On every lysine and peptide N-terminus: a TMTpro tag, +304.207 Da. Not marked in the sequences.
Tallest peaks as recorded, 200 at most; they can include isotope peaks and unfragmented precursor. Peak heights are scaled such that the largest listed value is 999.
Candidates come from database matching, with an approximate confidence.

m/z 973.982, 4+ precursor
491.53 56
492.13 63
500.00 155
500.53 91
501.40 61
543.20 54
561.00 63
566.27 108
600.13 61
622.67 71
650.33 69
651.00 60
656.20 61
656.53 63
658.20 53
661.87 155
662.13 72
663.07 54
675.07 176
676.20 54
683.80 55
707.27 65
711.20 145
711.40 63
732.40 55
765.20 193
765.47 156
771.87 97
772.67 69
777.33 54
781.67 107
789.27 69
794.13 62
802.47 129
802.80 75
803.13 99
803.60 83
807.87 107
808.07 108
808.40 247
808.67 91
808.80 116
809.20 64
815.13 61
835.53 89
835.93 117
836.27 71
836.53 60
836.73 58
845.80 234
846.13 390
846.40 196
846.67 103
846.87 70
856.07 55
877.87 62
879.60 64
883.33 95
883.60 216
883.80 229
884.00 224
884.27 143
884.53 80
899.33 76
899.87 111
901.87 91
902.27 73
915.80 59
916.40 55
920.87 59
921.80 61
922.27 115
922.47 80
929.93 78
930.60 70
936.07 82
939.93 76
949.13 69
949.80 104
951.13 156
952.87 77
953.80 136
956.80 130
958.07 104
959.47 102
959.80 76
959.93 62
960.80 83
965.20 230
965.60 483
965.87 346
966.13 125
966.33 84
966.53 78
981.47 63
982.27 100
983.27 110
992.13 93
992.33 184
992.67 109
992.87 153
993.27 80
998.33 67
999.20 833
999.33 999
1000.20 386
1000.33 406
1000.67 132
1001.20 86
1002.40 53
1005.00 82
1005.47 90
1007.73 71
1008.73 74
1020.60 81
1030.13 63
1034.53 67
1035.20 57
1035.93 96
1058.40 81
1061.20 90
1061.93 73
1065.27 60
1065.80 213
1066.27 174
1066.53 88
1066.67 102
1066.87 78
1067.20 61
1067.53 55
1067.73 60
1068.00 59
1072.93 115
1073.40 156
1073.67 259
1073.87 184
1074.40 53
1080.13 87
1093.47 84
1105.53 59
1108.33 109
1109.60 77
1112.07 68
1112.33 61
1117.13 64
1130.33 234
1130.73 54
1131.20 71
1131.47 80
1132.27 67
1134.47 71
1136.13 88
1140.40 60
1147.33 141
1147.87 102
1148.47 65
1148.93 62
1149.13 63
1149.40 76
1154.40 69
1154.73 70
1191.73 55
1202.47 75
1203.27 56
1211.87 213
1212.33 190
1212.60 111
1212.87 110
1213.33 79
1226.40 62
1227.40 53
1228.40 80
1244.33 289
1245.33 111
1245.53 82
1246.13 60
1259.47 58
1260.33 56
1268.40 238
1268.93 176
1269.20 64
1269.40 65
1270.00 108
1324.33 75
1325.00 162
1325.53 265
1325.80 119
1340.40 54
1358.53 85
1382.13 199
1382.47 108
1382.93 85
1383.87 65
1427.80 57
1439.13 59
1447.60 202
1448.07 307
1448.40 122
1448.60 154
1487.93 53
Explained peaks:
561.00: y4
675.07: y5
902.27: y7
999.33: y8
1130.33: y9
1244.33: y10
771.87: b8^2
835.93: b9^2
1065.80: b13^2
1147.33: b14^2
1211.87: b15^2
1268.40: b16^2
1325.00: b17^2
1382.13: b18^2
1448.07: b19^2
676.20: y5+i
1000.20: y8+i
1245.33: y10+i
Possible identities: {"ADNN[Deamidated]FNKEQQNAFYEILNMPNLNEEQR": 0.25, "ADN[Deamidated]NFNKEQQNAFYEILNMPNLNEEQR": 0.25, "ADNNFN[Deamidated]KEQQNAFYEILNMPNLNEEQR": 0.25, "ADNNFNKEQQNAFYEILN[Deamidated]MPNLNEEQR": 0.05}
Protein: Immunoglobulin G-binding protein A (spa, P38507); Protein positions: 154-180; Species: Staphylococcus aureus

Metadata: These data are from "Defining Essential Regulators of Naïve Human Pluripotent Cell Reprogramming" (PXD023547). Sample organism: Homo sapiens. Recorded for this sample: material: pluripotent stem cell chromatin; extract: anti-PCGF3+5 chromatin immunoprecipitation (RIME). enzyme=trypsin. Precursors were fragmented using CID; instrument: Orbitrap Fusion Lumos. Fragment tolerance: 0.5 m/z.